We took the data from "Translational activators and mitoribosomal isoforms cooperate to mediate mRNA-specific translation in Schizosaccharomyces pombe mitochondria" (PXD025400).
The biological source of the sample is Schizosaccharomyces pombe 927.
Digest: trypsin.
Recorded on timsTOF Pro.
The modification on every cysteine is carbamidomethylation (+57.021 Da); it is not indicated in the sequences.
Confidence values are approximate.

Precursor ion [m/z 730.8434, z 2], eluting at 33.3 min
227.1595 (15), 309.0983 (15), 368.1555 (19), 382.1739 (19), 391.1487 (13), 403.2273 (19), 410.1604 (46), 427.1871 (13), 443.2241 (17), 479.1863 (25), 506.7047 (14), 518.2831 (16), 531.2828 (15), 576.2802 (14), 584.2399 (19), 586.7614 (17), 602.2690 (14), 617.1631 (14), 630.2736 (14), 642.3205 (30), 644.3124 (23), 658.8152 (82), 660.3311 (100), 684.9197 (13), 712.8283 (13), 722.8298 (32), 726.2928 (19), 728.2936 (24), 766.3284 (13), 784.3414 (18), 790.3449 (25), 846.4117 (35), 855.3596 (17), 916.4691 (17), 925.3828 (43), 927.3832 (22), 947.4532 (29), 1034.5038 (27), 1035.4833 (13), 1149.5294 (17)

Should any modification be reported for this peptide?
None to report.

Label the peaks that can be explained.
660.3311 (y5), 658.8152 (y11++), 410.1604 (b5-NH3), 846.4117 (y6), 642.3205 (y5-H2O), 947.4532 (y7), 1034.5038 (y8), 403.2273 (y3), 784.3414 (b8-NH3), 531.2828 (y4), 427.1871 (b5)

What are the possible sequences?
SGPANSTWEQQQK
Posterior probability: 99%

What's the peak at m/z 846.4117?
It is y6 at m/z 846.4117: the last 6 residues (WEQQQK), charge 1+.